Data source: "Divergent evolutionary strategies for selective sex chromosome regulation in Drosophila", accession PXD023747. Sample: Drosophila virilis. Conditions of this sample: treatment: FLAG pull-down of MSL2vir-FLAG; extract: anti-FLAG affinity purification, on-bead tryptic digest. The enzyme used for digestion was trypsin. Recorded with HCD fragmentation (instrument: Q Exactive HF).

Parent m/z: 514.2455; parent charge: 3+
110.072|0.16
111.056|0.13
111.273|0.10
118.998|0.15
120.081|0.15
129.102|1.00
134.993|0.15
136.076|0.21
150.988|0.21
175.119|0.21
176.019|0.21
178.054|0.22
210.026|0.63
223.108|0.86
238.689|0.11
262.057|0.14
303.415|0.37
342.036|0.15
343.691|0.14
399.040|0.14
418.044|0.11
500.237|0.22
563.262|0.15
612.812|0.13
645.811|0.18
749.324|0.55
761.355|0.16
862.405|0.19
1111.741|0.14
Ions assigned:
* 175.119 = y1 +R
* 563.262 = y4 +C(cam)EV
* 749.324 = y6 +GE
* 862.405 = y7 +L
* 500.237 = y8^2 +H
* 645.811 = y10^2 +KY
* 223.108 = a2
* 110.072 = Imm-H
* 136.076 = Imm-Y
First choice: SYKYHLGEC(cam)EVR (0.99)
Elemental formula: C67H101N19O21S
Monoisotopic mass: 1539.7140 Da
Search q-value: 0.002
Protein match: Histone acetyltransferase (Dvir\GJ16786, B4M8C2)
Taxon: Drosophila virilis